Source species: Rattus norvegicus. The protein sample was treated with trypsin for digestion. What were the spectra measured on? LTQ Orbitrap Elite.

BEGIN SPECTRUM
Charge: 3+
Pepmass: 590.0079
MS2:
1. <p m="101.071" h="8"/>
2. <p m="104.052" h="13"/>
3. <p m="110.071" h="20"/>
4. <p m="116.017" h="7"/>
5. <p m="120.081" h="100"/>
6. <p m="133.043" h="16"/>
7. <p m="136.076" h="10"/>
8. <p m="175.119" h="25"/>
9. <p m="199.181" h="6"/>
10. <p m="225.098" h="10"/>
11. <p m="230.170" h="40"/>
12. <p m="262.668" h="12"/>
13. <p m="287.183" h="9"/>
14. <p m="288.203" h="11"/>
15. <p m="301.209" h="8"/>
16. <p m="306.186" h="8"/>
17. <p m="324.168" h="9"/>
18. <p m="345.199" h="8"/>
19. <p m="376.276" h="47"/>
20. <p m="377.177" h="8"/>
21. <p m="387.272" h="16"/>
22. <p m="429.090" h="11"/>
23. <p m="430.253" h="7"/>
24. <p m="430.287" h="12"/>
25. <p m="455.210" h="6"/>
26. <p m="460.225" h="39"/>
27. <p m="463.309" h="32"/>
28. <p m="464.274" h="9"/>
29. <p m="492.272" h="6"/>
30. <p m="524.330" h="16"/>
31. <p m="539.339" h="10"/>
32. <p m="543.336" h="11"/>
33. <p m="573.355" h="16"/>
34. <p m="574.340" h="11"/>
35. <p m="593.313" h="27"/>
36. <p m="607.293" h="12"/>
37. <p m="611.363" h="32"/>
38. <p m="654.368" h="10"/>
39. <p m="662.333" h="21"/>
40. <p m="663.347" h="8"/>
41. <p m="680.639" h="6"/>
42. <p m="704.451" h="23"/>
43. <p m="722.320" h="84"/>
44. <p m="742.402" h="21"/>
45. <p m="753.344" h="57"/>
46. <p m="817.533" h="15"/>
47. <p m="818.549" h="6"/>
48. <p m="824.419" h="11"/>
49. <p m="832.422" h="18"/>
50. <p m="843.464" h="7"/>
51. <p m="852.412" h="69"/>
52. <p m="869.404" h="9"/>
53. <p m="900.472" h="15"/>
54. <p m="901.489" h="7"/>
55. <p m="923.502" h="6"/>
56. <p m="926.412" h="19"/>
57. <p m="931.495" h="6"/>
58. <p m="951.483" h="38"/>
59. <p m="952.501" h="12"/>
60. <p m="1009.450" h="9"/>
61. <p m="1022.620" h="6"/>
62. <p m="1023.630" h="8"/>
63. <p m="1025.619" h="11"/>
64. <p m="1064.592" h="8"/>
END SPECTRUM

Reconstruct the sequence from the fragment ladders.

The precursor is at m/z 590.0079, its charge is 3+, and its neutral mass is 1767.002 Da.

Here is the y series, read from the C-terminus and starting from water plus a proton (19.018):
y1 376.276: +357.258 = K(+229.16)
y2 463.309: +87.033 = S
y4 704.451: +241.142 = a gap that could be L/I + Q
y5 817.533: +113.082 = L/I
From the last y ion up to MH+: 950.48 = a gap, not read here

b-ion series, N-terminus onward, starting at 1.007 (a proton):
b1 301.209: +300.202 = A with the terminal +229.16
b2 464.274: +163.065 = Y
b3 593.313: +129.039 = E
b4 753.344: +160.031 = C(+57.02)
b5 852.412: +99.068 = V
b6 951.483: +99.071 = V

So far the sequence reads [+229.1629]-AYEC[+57.0215]VVL{241.142}SK[+229.1629], with masses in place of the unread parts. L stands for leucine or isoleucine, which have the same mass.

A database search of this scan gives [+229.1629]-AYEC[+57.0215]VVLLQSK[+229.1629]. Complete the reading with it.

Gap 241.142 -> LQ (241.143)
Peptide mass: 1767.001 Da (calculated).

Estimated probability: 99%
Assigned peaks: imm(Q) = 101.071; imm(C(cam)) = 133.043; imm(Y) = 136.076; intact tag = 230.170; y3-H2O^2 = 287.183; b1 = 301.209; y1 = 376.276; y2 = 463.309; b2 = 464.274; y3-H2O = 573.355; y3-NH3 = 574.340; b3 = 593.313; y4 = 704.451; b4 = 753.344; y5 = 817.533; a5 = 824.419; b5 = 852.412; b6 = 951.483